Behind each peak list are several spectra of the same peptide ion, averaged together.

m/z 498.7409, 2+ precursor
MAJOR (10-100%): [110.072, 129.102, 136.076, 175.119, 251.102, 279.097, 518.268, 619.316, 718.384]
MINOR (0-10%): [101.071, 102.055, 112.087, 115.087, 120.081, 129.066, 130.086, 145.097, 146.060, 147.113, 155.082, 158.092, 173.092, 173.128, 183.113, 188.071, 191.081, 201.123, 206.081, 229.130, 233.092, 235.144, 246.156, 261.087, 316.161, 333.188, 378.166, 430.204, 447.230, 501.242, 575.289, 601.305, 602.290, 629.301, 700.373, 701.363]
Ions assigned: 175.119 -> y1, 246.156 -> y2, 333.188 -> y3, 447.230 -> y4, 518.268 -> y5, 619.316 -> y6, 718.384 -> y7, 279.097 -> b2, 378.166 -> b3, 158.092 -> y1-NH3, 229.130 -> y2-NH3, 316.161 -> y3-NH3, 430.204 -> y4-NH3, 501.242 -> y5-NH3, 601.305 -> y6-H2O, 602.290 -> y6-NH3, 700.373 -> y7-H2O, 701.363 -> y7-NH3, 261.087 -> b2-H2O, 251.102 -> a2, 145.097 -> TA-CO internal, 155.082 -> TA-H2O internal, 173.092 -> TA internal, 173.128 -> VT-CO internal, 183.113 -> VT-H2O internal, 201.123 -> VT internal, 112.087 -> imm. R-NH3, 136.076 -> imm. Y
Peptide: DYVTANSAR
Confidence in the match: almost certain
Close rivals: none in contention
Chemical formula: C41H65N13O16 | Explained intensity: 83% | Taxon: Escherichia coli | Order not shown by the fragments: D1-Y2

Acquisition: Taxon: Escherichia coli. Note that fragmentation was by HCD.